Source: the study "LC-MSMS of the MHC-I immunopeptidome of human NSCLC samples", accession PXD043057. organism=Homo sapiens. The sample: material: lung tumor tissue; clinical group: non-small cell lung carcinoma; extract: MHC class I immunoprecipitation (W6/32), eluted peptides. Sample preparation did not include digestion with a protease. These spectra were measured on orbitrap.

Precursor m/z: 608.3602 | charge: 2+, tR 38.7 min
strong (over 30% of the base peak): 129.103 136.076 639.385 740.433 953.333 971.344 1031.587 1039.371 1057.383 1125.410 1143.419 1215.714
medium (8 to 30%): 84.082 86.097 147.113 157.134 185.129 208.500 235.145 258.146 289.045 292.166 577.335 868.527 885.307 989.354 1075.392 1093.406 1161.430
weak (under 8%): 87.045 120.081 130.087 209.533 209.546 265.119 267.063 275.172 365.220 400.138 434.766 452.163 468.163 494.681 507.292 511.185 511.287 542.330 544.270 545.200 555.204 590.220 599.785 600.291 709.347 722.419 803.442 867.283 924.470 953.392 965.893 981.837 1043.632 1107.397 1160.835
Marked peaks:
y1 +K: 147.113
y2 +Q: 275.172
y5 +PGI: 542.330
y6 +P: 639.385
y7 +T: 740.433
y8 +K: 868.527
y8++: 434.766
y9 +Y: 1031.587
b2 +AI: 185.129
b5 +YKT: 577.335
y1-H2O: 129.103
y1-NH3: 130.087
y2-NH3: 258.146
y7-H2O: 722.419
y9-H2O++: 507.292
a2: 157.134
precursor: 1215.714
int. PPGI: 365.220
imm K-NH3: 84.082
imm L/I: 86.097
imm Y: 136.076
Ranking:
* AIYKTPPGIQK, very strong, 99%
Molecular formula: C57H94N14O15
Share of listed intensity explained: 48%
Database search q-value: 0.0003
Order not shown by the fragments: A1-I2, P7-I9